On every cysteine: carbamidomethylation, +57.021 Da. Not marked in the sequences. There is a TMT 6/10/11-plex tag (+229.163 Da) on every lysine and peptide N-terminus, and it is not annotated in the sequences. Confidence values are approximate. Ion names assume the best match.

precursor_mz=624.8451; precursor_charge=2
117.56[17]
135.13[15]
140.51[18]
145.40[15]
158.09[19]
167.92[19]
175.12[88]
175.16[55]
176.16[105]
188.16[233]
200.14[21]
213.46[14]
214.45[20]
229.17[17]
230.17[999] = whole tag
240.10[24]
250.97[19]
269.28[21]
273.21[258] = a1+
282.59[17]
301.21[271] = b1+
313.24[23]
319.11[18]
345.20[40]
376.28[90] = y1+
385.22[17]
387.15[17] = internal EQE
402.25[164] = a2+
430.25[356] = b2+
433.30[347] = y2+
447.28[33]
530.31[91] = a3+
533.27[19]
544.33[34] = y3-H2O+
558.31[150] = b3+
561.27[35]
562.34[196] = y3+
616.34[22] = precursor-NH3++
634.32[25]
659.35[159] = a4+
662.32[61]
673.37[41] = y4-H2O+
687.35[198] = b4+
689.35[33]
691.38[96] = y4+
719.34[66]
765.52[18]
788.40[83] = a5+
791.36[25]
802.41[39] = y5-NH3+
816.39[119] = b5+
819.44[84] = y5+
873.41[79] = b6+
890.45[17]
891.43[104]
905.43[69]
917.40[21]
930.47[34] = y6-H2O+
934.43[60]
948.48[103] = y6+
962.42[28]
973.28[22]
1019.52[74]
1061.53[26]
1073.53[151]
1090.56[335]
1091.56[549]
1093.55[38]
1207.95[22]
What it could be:
  AEQEEGK (high, 99%)
Modifications: only the fixed ones
Chemical formula: C47[13C]8H91N11[15N]2O19
Calculated monoisotopic mass: 1247.6763 Da
Bonds covered: 6 of 6
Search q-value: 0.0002
Observed mass: 1247.676 Da
Order not fixed by the main ion series: none
Likely also present: DSETGENIR/2 at m/z 625.31, with y1+ 175.12, b3+ 561.27, b4+ 662.32, y6+ 689.35, b5+ 719.34, y8+ 905.43, b7+ 962.42

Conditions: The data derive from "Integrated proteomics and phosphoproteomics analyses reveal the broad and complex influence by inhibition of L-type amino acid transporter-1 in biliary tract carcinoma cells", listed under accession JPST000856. Material from Homo sapiens was analysed. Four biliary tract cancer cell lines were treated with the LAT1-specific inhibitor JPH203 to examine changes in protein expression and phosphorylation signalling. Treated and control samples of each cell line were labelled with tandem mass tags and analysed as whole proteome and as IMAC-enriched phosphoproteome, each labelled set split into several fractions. The sample: strain: KKU-213; material: biliary tract cancer cells; extract: whole proteome. The proteins underwent trypsin digestion. What were the spectra measured on? Q Exactive.